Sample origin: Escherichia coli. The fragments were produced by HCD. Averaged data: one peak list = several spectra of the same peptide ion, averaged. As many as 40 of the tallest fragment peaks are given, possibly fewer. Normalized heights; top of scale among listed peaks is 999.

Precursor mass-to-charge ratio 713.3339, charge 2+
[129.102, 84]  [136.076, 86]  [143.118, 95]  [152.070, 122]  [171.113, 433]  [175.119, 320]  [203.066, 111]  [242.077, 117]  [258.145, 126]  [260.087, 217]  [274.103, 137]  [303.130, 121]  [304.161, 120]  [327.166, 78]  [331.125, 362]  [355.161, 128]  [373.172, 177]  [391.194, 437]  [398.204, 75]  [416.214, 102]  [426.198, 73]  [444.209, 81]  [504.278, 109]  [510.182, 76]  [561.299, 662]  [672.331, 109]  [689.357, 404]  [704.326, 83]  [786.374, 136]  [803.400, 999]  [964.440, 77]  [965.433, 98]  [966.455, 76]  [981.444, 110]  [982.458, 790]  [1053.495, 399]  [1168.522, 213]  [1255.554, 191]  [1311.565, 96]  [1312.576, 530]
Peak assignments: y1 +R = 175.12, y2 +E = 304.16, y3 +S = 391.19, y4 +L = 504.28, y5 +G = 561.30, y6 +Q = 689.36, y7 +N = 803.40, y8 +Y[+15.9949] = 982.46, y9 +A = 1053.50, y10 +D = 1168.52, y11 +S = 1255.55, y12 +G = 1312.58, b2 +IG = 171.11, b3 +S = 258.15, b4 +D = 373.17, b5 +A = 444.21, y6-NH3 = 672.33, y7-NH3 = 786.37, y8-H2O = 964.44, y8-NH3 = 965.43, b4-H2O = 355.16, b5-H2O = 426.20, a2 = 143.12, a5 = 416.21, p-H2O 2+ = 704.33, SD internal = 203.07, GSD-H2O internal = 242.08, GSD internal = 260.09, SDA internal = 274.10, GSDA internal = 331.13, imm. Y = 136.08
Candidate: IGSDAY[+15.9949]NQGLSER
Confidence: 0.99
Elemental formula: C58H92N18O24
Calculated monoisotopic mass: 1424.6532 Da
Cleavages seen: 12 of 12
Protein: Outer membrane protein A (ompA, P0A910)
Order not shown by the fragments: none